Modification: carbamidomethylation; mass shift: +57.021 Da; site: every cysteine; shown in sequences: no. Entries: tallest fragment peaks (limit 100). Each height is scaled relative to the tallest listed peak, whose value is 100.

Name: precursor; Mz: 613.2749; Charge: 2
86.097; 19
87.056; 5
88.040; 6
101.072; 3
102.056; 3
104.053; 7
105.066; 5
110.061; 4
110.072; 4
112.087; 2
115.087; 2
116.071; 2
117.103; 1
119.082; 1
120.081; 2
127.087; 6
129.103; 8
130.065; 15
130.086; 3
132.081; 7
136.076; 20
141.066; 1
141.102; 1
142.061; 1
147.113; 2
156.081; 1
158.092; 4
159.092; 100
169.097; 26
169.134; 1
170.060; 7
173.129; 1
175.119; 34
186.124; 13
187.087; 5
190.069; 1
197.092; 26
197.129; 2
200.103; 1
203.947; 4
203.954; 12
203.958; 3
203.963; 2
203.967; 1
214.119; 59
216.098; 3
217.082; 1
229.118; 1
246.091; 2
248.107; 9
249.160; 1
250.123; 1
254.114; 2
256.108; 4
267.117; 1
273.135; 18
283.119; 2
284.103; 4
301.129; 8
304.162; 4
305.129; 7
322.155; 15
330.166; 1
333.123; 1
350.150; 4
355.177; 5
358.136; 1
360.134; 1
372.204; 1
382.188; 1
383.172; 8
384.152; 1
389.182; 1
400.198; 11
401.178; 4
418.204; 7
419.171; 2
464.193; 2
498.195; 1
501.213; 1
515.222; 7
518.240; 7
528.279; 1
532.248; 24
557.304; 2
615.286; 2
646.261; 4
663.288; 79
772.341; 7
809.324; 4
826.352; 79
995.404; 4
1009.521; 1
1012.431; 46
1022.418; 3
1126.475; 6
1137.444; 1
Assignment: VNWYMNNER
Confidence: very high, 99%
Molecular formula: C53H76N16O16S | Mass error: +0.5 ppm | Share of listed intensity explained: 72% | Bonds covered: 8 of 8 | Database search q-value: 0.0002
Fragment ions:
y1+: 175.119
y2+: 304.162
y3+: 418.204
y4+: 532.248
y5+: 663.288
y6+: 826.352
y7+: 1012.431
y8+: 1126.475
b2+: 214.119
b3+: 400.198
y1-NH3+: 158.092
y3-NH3+: 401.178
y4-NH3+: 515.222
y5-NH3+: 646.261
y6-NH3+: 809.324
y7-NH3+: 995.404
b2-NH3+: 197.092
b3-H2O+: 382.188
b3-NH3+: 383.172
a2+: 186.124
a3+: 372.204
int(MN): 246.091
int(NW-CO): 273.135
int(NW): 301.129
int(WY-CO): 322.155
int(WY): 350.150
int(NNE): 358.136
int(MNN): 360.134
int(NWY): 464.193
imm(N): 87.056
imm(E): 102.056
imm(M): 104.053
imm(R-NH3): 112.087
imm(Y): 136.076
imm(W): 159.092

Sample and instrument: Cleaved with trypsin. Instrument for these spectra: Q Exactive.